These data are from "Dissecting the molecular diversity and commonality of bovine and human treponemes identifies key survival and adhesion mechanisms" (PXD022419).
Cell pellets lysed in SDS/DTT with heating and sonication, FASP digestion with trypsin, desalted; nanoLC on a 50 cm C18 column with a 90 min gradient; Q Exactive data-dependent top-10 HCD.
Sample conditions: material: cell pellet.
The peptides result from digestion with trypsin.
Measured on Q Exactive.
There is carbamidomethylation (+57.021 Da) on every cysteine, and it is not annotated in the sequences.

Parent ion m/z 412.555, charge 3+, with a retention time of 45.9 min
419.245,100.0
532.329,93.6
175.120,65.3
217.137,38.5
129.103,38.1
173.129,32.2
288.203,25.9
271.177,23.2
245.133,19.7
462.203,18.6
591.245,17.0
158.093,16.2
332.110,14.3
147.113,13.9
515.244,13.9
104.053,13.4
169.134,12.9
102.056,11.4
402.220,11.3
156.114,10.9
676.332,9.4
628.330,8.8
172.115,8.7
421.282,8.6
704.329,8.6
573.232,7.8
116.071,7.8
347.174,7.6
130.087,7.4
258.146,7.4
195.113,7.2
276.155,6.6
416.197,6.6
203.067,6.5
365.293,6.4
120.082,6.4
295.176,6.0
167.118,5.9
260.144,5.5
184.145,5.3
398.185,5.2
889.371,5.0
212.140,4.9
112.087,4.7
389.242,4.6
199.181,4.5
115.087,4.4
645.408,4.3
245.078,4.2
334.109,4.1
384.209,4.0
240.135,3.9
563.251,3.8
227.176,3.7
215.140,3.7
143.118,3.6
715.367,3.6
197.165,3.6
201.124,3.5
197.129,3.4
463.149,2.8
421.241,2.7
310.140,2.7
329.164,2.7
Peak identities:
  102.056 immonium E
  104.053 immonium M
  112.087 immonium R-NH3
  158.093 y1-NH3
  175.120 y1
  199.181 int II-CO
  203.067 int SD
  217.137 int IM-CO
  227.176 int II
  245.078 int DE
  245.133 int IM
  260.144 b2
  271.177 y2-NH3
  288.203 y2
  329.164 b3-H2O
  332.110 int SDE
  334.109 int MSD
  347.174 b3
  402.220 y3-NH3
  419.245 y3
  462.203 b4
  463.149 int MSDE
  532.329 y4
  563.251 a5
  573.232 b5-H2O
  591.245 b5
  645.408 y5
  676.332 a6
  704.329 b6
Putative peptide: KMSDEIIMLR, confident
Modifications: none
Calculated monoisotopic mass: 1234.6414 Da
Explained intensity: 66%
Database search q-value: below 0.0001
Protein: Outer membrane protein (FUT82_11225, A0A0B7GUJ8)
Protein positions: 60-69
Residues the ladder does not order: K1-M2